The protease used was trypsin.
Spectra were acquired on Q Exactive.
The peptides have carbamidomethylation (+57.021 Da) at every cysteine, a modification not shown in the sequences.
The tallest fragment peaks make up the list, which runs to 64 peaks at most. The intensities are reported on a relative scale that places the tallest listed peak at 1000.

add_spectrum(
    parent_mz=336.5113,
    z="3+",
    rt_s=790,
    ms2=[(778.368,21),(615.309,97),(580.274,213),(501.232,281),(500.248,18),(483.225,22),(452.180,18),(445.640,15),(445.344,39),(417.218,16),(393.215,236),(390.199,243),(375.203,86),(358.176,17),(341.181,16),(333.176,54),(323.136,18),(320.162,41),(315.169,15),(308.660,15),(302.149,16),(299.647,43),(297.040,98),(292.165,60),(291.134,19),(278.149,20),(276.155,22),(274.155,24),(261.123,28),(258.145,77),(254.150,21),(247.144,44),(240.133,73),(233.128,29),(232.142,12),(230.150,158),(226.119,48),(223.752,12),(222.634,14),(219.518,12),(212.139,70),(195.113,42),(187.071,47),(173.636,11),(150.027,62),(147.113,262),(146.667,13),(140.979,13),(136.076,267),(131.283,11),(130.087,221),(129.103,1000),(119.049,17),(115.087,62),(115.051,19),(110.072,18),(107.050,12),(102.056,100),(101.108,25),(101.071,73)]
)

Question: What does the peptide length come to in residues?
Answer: Length: 9 residues.

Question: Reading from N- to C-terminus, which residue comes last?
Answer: K, that is, lysine.

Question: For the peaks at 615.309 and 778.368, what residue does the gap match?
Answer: It works out to 163.059, which fits tyrosine (Y) (residue mass 163.063).

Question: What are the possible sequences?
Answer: TKYPQGGEK
Reliability: high, 99%

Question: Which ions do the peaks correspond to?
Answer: 101.071 (immonium Q), 101.108 (immonium K), 102.056 (immonium E), 115.051 (internal GG), 129.103 (y1-H2O+), 130.087 (y1-NH3+), 136.076 (immonium Y), 147.113 (y1+), 187.071 (internal GE), 212.139 (b2-H2O+), 226.119 (internal PQ), 230.150 (b2+), 233.128 (internal YP-CO), 258.145 (y2-H2O+), 261.123 (internal YP), 276.155 (y2+), 292.165 (internal KY), 299.647 (y6-NH3++), 315.169 (y3-H2O+), 333.176 (y3+), 358.176 (b7-NH3++), 375.203 (b3-H2O+), 390.199 (y4+), 393.215 (b3+), 500.248 (y5-H2O+), 501.232 (y5-NH3+), 615.309 (y6+), 778.368 (y7+)

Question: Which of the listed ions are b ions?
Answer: b2 and b3.

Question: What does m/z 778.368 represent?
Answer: At m/z 778.368 the ion is y7+, which denotes the last 7 residues (YPQGGEK), charge 1+.

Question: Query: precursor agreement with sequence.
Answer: Theoretical m/z = 336.5101, thus error = +3.7 ppm.

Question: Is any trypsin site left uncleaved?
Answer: Uncut after K2; total 1.